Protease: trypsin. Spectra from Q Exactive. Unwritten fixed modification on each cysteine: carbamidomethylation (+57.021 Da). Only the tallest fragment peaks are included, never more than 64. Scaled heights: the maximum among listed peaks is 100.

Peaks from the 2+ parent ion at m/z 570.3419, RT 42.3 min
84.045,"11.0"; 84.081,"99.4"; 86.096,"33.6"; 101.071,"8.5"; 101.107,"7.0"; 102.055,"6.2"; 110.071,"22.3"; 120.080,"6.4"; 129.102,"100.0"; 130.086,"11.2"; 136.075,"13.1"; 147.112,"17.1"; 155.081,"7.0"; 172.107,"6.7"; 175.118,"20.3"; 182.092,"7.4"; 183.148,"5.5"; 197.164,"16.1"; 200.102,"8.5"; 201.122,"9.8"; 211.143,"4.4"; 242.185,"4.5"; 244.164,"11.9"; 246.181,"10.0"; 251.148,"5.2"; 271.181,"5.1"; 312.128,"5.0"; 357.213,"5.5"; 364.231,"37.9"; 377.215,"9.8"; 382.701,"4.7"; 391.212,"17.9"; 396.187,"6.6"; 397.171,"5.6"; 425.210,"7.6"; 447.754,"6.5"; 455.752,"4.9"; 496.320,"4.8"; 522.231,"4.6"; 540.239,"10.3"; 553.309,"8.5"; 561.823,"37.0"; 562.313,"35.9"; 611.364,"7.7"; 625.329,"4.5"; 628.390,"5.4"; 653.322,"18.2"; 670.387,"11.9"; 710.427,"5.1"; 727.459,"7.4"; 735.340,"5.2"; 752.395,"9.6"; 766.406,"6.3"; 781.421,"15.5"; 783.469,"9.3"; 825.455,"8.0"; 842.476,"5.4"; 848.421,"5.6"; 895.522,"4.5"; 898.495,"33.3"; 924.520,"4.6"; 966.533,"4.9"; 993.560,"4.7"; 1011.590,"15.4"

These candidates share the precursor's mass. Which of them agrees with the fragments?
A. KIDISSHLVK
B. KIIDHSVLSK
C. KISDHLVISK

A: KIDISSHLVK. For the b and y ions, the match counts are 13 for A, 6 for B and 5 for C.

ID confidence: 99%
Labelled peaks: 84.081 immonium K-NH3 | 86.096 immonium L/I | 101.107 a1 | 110.071 immonium H | 129.102 y1-H2O | 130.086 y1-NH3 | 147.112 y1 | 242.185 b2 | 246.181 y2 | 312.128 int. SSH | 357.213 b3 | 382.701 b7-NH3^2 | 391.212 b7^2 | 425.210 int. ISSH | 447.754 b8^2 | 496.320 y4 | 561.823 p-NH3^2 | 670.387 y6 | 781.421 b7 | 783.469 y7 | 898.495 y8 | 993.560 b9 | 1011.590 y9